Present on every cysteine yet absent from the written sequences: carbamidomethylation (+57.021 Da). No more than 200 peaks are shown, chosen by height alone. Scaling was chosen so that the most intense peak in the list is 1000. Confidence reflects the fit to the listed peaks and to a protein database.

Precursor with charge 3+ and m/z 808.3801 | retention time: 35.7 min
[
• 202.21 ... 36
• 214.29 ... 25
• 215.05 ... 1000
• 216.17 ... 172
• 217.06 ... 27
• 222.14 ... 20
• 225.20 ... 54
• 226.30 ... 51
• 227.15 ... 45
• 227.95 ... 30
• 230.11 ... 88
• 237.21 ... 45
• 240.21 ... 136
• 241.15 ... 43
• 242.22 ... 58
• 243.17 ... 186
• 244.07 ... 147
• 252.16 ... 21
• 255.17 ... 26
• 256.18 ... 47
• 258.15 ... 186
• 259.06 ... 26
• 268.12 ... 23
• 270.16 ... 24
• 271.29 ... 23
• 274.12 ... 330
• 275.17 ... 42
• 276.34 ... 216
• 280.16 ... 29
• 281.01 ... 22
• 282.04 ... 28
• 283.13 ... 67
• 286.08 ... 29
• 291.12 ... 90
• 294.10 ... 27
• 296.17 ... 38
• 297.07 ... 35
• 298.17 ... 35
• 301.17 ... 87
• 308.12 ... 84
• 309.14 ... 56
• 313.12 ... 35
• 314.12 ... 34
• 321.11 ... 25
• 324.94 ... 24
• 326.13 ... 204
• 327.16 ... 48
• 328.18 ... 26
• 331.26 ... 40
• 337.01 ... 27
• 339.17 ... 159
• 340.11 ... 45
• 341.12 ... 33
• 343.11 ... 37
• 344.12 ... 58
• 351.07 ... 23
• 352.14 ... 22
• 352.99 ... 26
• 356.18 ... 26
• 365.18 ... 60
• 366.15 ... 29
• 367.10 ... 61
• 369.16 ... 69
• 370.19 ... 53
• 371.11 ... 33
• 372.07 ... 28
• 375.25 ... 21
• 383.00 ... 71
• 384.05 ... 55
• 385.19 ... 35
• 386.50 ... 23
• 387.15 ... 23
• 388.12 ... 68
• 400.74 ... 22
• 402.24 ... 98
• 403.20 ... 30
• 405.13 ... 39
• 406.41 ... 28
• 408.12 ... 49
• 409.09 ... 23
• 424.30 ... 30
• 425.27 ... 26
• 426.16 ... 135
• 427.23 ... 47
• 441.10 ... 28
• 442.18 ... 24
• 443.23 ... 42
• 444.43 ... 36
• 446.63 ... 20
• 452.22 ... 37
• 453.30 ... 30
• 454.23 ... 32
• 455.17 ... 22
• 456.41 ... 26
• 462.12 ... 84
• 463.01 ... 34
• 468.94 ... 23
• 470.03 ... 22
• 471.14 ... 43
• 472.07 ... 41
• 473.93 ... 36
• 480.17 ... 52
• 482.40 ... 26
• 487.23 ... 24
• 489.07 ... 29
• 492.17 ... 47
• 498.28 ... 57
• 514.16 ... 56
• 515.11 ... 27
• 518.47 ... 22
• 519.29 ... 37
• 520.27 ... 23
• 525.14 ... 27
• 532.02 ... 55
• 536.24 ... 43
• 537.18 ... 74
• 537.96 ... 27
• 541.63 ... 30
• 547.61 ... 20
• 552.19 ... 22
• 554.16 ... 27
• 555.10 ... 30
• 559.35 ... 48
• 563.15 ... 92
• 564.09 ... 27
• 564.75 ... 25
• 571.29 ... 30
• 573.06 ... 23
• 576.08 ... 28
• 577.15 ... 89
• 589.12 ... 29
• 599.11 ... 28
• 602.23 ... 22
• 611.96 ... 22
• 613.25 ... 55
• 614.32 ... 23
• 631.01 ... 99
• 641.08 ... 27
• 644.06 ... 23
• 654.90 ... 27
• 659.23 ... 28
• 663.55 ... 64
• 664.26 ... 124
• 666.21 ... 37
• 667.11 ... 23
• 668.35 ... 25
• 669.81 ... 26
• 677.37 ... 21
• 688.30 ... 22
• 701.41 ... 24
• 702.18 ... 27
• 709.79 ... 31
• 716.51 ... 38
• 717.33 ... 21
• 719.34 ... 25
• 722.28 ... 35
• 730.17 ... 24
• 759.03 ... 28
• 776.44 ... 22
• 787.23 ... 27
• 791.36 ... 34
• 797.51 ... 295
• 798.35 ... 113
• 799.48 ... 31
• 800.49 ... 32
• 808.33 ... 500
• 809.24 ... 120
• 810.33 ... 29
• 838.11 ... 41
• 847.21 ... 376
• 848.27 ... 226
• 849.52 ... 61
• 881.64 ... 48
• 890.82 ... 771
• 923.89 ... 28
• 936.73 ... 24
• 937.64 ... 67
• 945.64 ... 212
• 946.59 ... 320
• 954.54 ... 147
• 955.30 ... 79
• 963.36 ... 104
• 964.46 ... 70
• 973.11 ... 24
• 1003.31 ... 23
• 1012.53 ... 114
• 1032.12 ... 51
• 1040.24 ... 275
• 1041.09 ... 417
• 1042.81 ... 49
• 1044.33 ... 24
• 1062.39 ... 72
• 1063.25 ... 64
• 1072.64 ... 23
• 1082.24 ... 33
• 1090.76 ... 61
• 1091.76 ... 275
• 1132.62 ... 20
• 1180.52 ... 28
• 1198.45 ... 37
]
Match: EITGDQSVN[Ammonia-loss]GITYVDRETGEEK (more likely than not, 70%)
Measured neutral mass: 2422.118 Da
Fragment assignments:
276.34	y2 +EK
462.12	y4 +GE
563.15	y5 +T
963.36	y8 +DRE
664.26	y11++ +TYV
797.51	y14++ +N[Ammonia-loss]GI
847.21	y15++ +V
890.82	y16++ +S
954.54	y17++ +Q
243.17	b2 +EI
258.15	y2-H2O
326.13	b3-H2O
215.05	a2
945.64	y17-H2O++ or y8-H2O
463.01	y4 iso1
564.09	y5 iso1
964.46	y8 iso1

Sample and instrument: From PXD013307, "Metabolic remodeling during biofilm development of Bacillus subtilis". Sample from Bacillus subtilis subsp. subtilis NCIB 3610 = ATCC 6051 = DSM 10. Sample conditions: strain: NCIB 3610; material: pellicle biofilm cells; time: 32 h. Digestion was done with trypsin. Peptides were fragmented with HCD. Low-resolution MS/MS; allow 0.5 m/z on fragment masses.